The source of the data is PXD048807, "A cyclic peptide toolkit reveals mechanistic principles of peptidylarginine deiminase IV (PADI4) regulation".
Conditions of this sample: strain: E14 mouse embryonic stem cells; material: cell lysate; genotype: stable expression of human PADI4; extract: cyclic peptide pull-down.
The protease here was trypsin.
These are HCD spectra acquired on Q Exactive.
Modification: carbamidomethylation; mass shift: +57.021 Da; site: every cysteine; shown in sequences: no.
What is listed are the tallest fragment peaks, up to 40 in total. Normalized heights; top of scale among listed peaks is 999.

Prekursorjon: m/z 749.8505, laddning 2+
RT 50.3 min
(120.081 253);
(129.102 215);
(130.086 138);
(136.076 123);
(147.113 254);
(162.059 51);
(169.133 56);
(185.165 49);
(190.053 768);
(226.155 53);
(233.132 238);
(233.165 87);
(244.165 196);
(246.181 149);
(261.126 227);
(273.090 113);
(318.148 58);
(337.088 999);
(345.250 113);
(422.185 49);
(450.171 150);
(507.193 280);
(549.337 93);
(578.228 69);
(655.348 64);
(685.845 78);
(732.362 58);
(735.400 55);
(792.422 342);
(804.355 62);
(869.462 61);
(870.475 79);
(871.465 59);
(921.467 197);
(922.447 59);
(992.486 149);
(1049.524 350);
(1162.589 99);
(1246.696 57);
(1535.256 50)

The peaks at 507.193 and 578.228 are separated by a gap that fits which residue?
Between the peaks lies a gap of 71.035, matching alanine (A), for which the residue mass is 71.037.

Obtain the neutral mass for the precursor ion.
The neutral mass is 1497.686 Da, from (m/z − 1.00728) × 2.

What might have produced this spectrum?
1) (ac)-M(ox)M(ox)LGAEGGEGFVVK	confident, 99%

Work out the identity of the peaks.
* 120.081 = F immonium
* 129.102 = y1-H2O
* 130.086 = y1-NH3
* 147.113 = y1
* 162.059 = a1
* 190.053 = b1
* 233.132 = internal M(ox)L-CO
* 246.181 = y2
* 261.126 = internal M(ox)L
* 273.090 = b2-CH4SO
* 318.148 = internal M(ox)LG
* 337.088 = b2
* 345.250 = y3
* 450.171 = b3
* 507.193 = b4
* 549.337 = y5
* 578.228 = b5
* 735.400 = y7
* 792.422 = y8
* 921.467 = y9
* 1049.524 = y11

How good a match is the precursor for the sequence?
We calculate m/z 749.8495, so the error is +1.4 ppm.

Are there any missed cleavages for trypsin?
No site was missed.

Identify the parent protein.
Heterogeneous nuclear ribonucleoprotein H (Hnrnph1, O35737), residues 1 to 14.